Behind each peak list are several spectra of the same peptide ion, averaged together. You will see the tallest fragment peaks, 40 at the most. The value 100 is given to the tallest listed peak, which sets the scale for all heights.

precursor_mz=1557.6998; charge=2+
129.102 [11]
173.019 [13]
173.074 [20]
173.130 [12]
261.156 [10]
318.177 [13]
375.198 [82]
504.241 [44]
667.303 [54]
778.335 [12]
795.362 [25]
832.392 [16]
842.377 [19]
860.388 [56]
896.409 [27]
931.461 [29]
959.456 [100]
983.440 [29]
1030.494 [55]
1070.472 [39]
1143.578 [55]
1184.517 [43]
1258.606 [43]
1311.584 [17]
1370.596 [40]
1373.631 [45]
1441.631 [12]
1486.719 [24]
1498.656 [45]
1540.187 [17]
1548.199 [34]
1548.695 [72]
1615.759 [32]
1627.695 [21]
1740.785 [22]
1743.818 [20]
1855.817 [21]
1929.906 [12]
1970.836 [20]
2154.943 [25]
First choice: FGSSISGSHVAIDDIEGAWN(deam)SSTQYEGGNK, probability 99%
PTMs: deamidation on N20
Molecular formula: C133H196N36O51
Monoisotopic mass: 3113.3850 Da
Intensity explained: 75%
Bond coverage: 19 of 29
Protein: Glutamine synthetase (glnA, P0A9C5)
Position in protein: 141-170
Organism: Escherichia coli
Stretches of unproven order: F1-H9, G17-A18, N29-K30
Fragment matches: y1-H2O 129.102; y2 261.156; y3 318.177; y4 375.198; y5 504.241; y6 667.303; y7-NH3 778.335; y7 795.362; a9 832.392; b9-H2O 842.377; b9 860.388; y8 896.409; a10 931.461; b10 959.456; y9 983.440; b11 1030.494; y10 1070.472; b12 1143.578; b13 1258.606; b26 2+ 1370.596; b14 1373.631; b15 1486.719; parent-H2O 2+ 1548.695; b16 1615.759; b18 1743.818; b19 1929.906

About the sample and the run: The sample was sourced from Escherichia coli. Fragmentation was carried out by HCD.